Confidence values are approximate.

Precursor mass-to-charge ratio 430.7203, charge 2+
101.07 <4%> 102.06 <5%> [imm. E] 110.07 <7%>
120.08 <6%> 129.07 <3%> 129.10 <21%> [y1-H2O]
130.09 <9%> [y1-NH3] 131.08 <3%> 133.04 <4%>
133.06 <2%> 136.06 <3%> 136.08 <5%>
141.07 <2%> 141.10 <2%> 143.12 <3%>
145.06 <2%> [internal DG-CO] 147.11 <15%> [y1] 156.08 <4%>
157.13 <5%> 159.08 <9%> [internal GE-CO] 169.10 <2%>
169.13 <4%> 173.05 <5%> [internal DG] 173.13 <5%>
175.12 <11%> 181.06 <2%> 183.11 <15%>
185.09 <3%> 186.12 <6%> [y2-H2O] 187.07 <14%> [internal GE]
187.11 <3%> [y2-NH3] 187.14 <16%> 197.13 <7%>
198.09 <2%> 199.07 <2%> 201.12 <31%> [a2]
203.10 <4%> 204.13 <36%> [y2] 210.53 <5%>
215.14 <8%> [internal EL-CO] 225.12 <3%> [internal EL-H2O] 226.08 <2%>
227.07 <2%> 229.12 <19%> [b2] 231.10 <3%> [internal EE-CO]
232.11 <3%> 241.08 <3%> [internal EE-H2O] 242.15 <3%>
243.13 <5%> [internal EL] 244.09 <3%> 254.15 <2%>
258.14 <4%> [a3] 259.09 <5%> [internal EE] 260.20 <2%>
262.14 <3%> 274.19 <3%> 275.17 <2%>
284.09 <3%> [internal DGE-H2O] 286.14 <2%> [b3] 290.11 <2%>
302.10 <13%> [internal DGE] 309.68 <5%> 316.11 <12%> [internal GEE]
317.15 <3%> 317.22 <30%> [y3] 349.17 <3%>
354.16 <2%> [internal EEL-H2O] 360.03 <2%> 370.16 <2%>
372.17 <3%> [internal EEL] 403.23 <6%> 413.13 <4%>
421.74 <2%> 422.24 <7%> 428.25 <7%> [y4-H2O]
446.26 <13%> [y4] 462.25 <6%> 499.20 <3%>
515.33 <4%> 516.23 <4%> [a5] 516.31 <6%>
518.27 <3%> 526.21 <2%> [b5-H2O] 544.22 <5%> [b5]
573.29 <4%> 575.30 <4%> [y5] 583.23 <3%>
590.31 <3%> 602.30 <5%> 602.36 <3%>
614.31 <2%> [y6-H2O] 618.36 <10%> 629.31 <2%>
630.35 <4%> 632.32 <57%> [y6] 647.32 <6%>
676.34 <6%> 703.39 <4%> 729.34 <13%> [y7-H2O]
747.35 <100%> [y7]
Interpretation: IDGEELGK
Confidence in the match: 99%
PTMs: none; Formula: C36H61N9O15; Precursor mass error: -3.1 ppm; Intensity explained: 64%; Backbone bonds with an ion: 7 of 7; Cleavage: one end was not made by the enzyme; Order taken from the database: none

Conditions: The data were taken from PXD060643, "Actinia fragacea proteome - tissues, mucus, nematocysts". The sample analysed here came from Actinia fragacea. Sample conditions: extract: SDT buffer protein extract, trypsin digest. Digested with trypsin. Instrument used: Q Exactive HF. Fragmentation used: HCD.